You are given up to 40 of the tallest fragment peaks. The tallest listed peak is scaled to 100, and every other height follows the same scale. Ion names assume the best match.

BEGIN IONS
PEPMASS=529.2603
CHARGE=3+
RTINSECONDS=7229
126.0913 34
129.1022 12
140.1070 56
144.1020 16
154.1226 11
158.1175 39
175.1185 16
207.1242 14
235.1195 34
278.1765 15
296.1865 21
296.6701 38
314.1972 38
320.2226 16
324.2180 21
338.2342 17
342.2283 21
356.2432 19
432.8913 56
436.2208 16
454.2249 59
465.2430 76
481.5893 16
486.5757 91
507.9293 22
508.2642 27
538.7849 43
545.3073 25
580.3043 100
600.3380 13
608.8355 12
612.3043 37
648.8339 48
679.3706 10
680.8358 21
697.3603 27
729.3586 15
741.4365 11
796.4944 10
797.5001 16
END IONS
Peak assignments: [(175.1185, "y1 +R"), (296.6701, "y4^2+ +FNR"), (538.7849, "y9^2+"), (612.3043, "y10^2+ +M[Oxidation]"), (680.8358, "y11^2+ +H"), (454.2249, "y11^3+"), (729.3586, "y12^2+ +P"), (486.5757, "y12^3+"), (314.1972, "y2-NH3"), (580.3043, "y10-CH4SO^2+"), (648.8339, "y11-CH4SO^2+"), (697.3603, "y12-CH4SO^2+"), (507.9293, "p-CH4SO^3+"), (508.2642, "p-CH4SO^3+ isotope")]
Proposed peptide: GAPHM[Oxidation]AANLDFNRR
Conf.: 90%
Close rivals: none close
PTMs: oxidation on M5; Molecular formula: C66H104N24O20S; Calculated monoisotopic mass: 1584.7579 Da; Error: +0.7 ppm; Explained intensity: 49%; Residues whose order the peaks leave open: G1-A2, A6-D10, F11-R13

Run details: Sampled organism(s): Mycobacterium tuberculosis H37Rv. Digest: trypsin. The peptides were measured on Orbitrap Eclipse.